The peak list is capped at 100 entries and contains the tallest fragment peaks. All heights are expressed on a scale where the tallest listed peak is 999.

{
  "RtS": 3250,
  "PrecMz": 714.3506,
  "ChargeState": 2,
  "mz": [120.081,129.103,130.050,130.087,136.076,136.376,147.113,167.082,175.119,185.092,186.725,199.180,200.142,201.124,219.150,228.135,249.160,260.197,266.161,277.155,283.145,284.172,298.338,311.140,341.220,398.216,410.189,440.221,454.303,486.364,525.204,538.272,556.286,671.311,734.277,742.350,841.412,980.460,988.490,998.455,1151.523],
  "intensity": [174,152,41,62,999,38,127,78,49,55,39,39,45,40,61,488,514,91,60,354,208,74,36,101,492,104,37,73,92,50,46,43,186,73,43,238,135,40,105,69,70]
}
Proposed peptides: {"YLYFVADGTGGHK": "confident, 99%"}
Mods: none | Molecular formula: C67H94N16O19 | Error: -1.0 ppm | Intensity explained: 65% | Bonds covered: 9 of 12 | Protein match: Endolytic murein transglycosylase (mltG, B4ETD3) | Protein positions: 307-319 | Taxon: Proteus mirabilis | Measured neutral mass: 1426.687 Da | Order not shown by the fragments: Y1-L2, G8-T9
Peak identities:
* 120.081 = imm F
* 129.103 = y(1)-18
* 130.087 = y(1)-17
* 136.076 = imm Y
* 147.113 = y(1)
* 249.160 = a(2)
* 266.161 = y(2)-18
* 277.155 = b(2)
* 283.145 = internal YF-28
* 284.172 = y(2)
* 311.140 = internal YF
* 398.216 = y(4)
* 440.221 = b(3)
* 538.272 = y(6)-18
* 556.286 = y(6)
* 671.311 = y(7)
* 742.350 = y(8)
* 841.412 = y(9)
* 988.490 = y(10)

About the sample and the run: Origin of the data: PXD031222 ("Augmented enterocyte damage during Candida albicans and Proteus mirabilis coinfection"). Organisms in this study: Candida albicans and Proteus mirabilis HI4320. Experimental condition: strain: HI4320; medium: KBM cell culture medium; treatment: none (unconditioned medium); time: 5 h. Digestion protease: trypsin. Recorded on Q Exactive HF.